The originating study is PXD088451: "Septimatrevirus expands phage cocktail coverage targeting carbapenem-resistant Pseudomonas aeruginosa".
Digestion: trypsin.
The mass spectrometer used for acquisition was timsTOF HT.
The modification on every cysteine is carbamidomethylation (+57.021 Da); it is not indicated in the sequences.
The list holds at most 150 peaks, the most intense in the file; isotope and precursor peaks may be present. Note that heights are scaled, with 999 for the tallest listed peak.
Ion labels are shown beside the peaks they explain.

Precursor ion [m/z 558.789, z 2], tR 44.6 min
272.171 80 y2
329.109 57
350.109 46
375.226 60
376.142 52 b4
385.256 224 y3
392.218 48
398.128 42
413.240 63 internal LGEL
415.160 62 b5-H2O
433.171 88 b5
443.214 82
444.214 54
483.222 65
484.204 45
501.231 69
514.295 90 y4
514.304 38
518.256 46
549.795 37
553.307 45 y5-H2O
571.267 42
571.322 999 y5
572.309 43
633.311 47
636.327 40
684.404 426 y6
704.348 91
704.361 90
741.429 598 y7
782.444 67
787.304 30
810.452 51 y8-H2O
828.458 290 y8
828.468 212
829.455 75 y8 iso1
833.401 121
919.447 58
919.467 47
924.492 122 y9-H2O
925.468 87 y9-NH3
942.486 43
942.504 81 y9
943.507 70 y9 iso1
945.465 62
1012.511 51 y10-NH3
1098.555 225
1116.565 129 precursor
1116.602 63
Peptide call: SSNSGLGELPR
Certainty: near certain
Mods: none | Share of listed intensity explained: 65% | Bonds covered: 8 of 10 | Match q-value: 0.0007 | Precursor neutral mass: 1115.563 Da